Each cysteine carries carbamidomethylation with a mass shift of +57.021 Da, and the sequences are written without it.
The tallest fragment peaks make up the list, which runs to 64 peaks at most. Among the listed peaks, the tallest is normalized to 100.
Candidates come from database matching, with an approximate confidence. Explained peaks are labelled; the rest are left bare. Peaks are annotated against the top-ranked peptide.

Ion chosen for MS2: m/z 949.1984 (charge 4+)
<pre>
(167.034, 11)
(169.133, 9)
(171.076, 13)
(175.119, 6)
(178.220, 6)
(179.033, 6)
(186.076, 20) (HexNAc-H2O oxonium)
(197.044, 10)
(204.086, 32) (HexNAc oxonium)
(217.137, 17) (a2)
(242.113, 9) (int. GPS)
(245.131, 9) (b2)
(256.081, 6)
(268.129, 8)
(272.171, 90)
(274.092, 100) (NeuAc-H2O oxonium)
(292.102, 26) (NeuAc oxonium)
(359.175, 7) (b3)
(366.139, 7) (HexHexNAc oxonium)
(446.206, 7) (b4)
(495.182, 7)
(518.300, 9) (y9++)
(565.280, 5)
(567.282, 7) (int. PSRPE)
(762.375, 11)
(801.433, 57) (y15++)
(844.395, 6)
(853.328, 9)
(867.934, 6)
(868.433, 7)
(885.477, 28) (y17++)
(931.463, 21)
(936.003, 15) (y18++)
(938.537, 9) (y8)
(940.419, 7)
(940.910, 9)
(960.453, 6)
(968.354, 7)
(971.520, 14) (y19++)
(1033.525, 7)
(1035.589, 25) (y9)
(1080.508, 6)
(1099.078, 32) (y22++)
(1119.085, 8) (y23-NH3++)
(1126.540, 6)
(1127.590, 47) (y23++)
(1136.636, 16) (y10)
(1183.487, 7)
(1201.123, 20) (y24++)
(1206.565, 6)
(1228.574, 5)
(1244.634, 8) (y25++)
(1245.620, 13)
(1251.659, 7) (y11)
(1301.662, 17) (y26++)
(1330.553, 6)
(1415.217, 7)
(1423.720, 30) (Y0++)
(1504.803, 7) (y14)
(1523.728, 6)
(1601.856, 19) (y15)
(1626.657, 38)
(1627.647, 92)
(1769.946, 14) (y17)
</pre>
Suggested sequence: IMNSFGPSAATPAPPGVDTPPPSRPEKK, carrying O-linked sugar of composition HexNAc1Hex1NeuAc2 (+947.323 Da) at an undetermined site
Conf.: high
Not ruled out: n/a

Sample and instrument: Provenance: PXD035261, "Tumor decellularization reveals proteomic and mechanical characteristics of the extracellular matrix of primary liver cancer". Species sampled: Homo sapiens. The proteins underwent trypsin digestion. MS instrument: Orbitrap Fusion Lumos | fragmentation: HCD.